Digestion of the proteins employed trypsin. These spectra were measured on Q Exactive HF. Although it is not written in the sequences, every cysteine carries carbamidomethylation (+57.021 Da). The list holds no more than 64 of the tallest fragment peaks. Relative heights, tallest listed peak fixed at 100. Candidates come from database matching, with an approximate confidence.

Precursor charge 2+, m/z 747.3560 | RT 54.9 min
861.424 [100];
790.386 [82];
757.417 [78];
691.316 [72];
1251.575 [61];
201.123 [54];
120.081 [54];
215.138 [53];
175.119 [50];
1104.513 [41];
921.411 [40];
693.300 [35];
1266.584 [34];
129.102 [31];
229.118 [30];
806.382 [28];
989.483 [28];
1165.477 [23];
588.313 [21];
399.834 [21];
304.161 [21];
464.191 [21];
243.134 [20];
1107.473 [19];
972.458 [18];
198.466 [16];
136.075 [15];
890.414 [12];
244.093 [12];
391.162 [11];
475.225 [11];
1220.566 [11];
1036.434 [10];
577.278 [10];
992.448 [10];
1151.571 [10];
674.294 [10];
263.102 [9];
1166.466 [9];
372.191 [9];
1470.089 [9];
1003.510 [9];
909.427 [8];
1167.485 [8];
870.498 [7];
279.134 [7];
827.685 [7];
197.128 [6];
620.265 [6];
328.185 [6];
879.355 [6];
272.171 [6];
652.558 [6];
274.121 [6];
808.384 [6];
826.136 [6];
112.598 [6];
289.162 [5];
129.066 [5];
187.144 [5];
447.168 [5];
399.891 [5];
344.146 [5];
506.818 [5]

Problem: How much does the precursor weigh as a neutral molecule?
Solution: Neutral mass: 1492.697 Da; formula: (m/z − 1.00728) × 2.

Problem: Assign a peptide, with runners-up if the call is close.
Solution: EIFDQAVNLCER (very high, 99%)

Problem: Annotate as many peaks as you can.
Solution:
m/z 120.08: immonium F
m/z 175.12: y1
m/z 215.14: a2
m/z 243.13: b2
m/z 244.09: int(DQ)
m/z 263.10: int(FD)
m/z 274.12: int(LC)
m/z 304.16: y2
m/z 372.19: b3-H2O
m/z 391.16: int(FDQ)
m/z 447.17: y3-NH3
m/z 464.19: y3
m/z 577.28: y4
m/z 674.29: y5-NH3
m/z 691.32: y5
m/z 790.39: y6
m/z 861.42: y7
m/z 972.46: y8-NH3
m/z 989.48: y8
m/z 1104.51: y9
m/z 1251.58: y10
Probable second peptide in the scan: DIVEDDISMAGGDR [z=2] - b2 229.12, b3 328.19, y5 475.23, y7 693.30, y8 806.38, y9 921.41, y10 1036.43, y11 1165.48